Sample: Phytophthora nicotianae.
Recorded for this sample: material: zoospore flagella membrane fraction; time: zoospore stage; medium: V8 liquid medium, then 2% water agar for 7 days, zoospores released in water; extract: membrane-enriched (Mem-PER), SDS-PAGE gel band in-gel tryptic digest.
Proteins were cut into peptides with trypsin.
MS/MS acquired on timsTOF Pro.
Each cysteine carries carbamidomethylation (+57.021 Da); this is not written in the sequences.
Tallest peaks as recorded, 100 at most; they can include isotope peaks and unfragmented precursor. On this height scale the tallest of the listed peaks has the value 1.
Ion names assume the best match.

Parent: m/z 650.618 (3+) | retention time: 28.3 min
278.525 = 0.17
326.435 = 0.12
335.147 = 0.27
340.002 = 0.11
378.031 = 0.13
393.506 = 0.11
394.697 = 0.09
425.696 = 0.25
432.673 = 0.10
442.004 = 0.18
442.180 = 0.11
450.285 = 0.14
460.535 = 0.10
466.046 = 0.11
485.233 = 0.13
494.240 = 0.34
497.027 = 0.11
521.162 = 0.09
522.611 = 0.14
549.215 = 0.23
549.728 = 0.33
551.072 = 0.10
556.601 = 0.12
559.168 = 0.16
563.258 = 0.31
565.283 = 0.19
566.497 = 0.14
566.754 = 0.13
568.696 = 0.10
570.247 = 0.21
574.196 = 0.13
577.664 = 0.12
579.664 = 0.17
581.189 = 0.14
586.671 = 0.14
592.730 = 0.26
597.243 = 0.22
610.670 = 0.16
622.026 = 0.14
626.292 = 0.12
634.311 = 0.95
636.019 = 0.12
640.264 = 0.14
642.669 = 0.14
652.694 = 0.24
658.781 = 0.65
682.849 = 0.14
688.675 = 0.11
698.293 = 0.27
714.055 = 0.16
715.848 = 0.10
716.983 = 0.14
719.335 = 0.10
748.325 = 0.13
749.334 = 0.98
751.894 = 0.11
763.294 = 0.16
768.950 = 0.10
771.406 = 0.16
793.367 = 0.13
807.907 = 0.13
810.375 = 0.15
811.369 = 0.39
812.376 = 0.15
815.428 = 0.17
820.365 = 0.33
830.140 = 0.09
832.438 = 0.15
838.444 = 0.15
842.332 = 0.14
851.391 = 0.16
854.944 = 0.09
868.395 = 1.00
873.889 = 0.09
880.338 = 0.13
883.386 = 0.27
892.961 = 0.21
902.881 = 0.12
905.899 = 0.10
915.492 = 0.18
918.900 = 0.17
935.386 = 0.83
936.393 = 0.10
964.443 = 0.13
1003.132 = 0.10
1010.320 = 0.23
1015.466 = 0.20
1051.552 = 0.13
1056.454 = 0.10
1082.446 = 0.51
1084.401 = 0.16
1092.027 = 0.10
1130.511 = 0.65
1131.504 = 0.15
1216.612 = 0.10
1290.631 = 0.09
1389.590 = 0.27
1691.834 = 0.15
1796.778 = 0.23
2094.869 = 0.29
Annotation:
335.147,y2
425.696,b8-H2O++
563.258,y4
570.247,y10++
597.243,b5
658.781,b12++
698.293,b6
749.334,y6
793.367,b7-H2O
811.369,b7
812.376,b7 iso1
820.365,y7
868.395,b8
918.900,y16++
935.386,y8
936.393,y8 iso1
1015.466,b9
1082.446,y9
1130.511,b10
Ranking: {"LDHCATLGFDADALDCR": "firm, 99%"}
Molecular formula: C80H124N24O29S2; Calculated monoisotopic mass: 1948.8407 Da; Bond coverage: 11 of 16; Observed mass: 1948.832 Da